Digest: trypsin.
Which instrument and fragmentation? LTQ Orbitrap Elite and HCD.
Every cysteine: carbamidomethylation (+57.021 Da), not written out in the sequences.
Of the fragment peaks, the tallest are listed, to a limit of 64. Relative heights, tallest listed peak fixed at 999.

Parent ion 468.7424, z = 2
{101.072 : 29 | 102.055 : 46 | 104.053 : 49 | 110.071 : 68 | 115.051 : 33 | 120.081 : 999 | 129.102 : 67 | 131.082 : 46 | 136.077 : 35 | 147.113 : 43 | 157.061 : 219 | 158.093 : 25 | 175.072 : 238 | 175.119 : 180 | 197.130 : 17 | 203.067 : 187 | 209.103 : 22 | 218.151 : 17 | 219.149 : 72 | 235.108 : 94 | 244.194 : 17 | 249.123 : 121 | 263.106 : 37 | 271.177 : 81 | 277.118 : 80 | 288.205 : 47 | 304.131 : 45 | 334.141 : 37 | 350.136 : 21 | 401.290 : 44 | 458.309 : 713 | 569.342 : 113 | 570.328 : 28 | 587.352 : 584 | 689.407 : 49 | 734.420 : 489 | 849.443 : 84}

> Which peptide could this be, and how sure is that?
SDFEGLLR (confidence 99%)

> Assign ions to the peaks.
120.081	F immonium
458.309	y4
587.352	y5
734.420	y6
175.072	a2
203.067	b2
175.119	y1
249.123	internal FE-CO
569.342	y5-H2O
849.443	y7
271.177	y2-NH3
277.118	internal FE
288.205	y2
102.055	E immonium
401.290	y3
334.141	internal FEG
570.328	y5-NH3
158.093	y1-NH3
350.136	b3

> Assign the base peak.
m/z: 120.081 | Ion: F immonium | Description: the immonium ion of phenylalanine

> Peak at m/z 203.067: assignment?
The signal at m/z 203.067 corresponds to b2, namely the first 2 residues (SD), charge 1+.

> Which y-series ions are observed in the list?
y1, y2, y3, y4, y5, y6 and y7.

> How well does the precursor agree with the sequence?
A theoretical m/z of 468.7429 puts the error at -1.1 ppm.